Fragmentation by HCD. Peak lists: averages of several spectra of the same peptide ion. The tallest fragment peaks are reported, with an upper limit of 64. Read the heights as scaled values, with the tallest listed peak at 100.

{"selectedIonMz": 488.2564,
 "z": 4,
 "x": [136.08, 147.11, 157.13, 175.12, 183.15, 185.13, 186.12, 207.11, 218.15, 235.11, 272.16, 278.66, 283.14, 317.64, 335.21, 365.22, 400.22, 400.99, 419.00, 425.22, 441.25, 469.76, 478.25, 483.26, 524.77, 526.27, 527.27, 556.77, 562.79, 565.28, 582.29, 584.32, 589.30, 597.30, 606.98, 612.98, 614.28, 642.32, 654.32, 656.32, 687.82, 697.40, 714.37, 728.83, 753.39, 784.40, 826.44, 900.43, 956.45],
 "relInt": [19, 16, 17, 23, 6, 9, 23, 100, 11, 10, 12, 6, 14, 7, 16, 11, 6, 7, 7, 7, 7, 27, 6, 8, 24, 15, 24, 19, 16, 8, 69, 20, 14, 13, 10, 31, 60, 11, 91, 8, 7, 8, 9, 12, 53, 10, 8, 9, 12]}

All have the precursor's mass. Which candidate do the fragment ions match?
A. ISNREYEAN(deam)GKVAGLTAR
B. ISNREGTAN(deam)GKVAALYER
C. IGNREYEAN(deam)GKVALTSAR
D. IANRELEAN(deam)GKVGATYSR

Answer: D
Looking at matched b and y ions, we get 2 for A, 3 for B, 3 for C and 16 for D.

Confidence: confident
Fragment assignments: immonium Y 136.08, a2 157.13, y1 175.12, b2 185.13, int GK 186.12, int N(deam)GKV 400.22, y3 425.22, y8 2+ 441.25, y9 2+ 469.76, y4 526.27, y10 2+ 527.27, y11 2+ 562.79, b5 584.32, y16 3+ 589.30, y5 597.30, y17 3+ 612.98, y6 654.32, b6 697.40, y7 753.39, b7 826.44